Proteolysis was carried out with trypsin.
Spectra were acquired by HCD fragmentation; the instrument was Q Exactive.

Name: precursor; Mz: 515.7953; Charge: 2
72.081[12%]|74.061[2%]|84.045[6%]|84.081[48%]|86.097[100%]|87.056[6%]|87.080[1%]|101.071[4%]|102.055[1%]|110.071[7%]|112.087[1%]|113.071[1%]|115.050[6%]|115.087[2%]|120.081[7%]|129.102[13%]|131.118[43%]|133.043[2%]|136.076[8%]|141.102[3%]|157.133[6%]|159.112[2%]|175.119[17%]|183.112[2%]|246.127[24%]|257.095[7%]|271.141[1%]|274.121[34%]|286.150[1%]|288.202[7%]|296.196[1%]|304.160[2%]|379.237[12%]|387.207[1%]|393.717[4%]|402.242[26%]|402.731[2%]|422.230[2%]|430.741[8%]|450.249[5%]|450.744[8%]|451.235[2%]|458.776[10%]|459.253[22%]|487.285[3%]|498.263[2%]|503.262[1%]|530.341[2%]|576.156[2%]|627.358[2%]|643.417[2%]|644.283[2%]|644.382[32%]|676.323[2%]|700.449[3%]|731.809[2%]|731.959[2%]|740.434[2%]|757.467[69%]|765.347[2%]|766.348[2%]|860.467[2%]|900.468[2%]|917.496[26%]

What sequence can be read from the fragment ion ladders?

The uncharged mass of the precursor at m/z 515.7953 (2+) is 1029.576 Da.

Reading from the C-terminal end, the y series starts at water plus a proton (19.018):
y1 175.119: +156.101 = R
y2 288.202: +113.083 = L/I
y3 402.242: +114.040 = N
y(n) 644.382: +242.140 = possibly E + L/I, or K + N (order not shown)
y(n) 757.467: +113.085 = L/I
y(n) 917.496: +160.029 = C(+57.02)
Difference between MH+ and the last y ion: 113.09 = L/I

b series (read from the N-terminus; start 1.007, a proton):
b2 274.121: +273.114 = possibly C(+57.02) + L/I, or S + W (order not shown)
b3 387.207: +113.086 = L/I

The steps fix LC(+57.02)L{242.140}NLR, where a mass stands for residues that they leave open. Read L as L or I.

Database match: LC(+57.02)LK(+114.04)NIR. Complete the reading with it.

242.140 Da is K(+114.04), whose residues add up to 242.138.
The whole peptide comes to 1029.575 Da, against 1029.576 measured.

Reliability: almost certain, 99%
Explained peaks:
y1 175.119
y2 288.202
y3 402.242
y4 644.382
y5 757.467
y5++ 379.237
y6 917.496
y6++ 459.253
b2 274.121
b3 387.207
y4-NH3 627.358
y5-NH3 740.434
y6-NH3 900.468
a2 246.127
immonium L/I 86.097
immonium N 87.056
immonium R-NH3 112.087
immonium C(cam) 133.043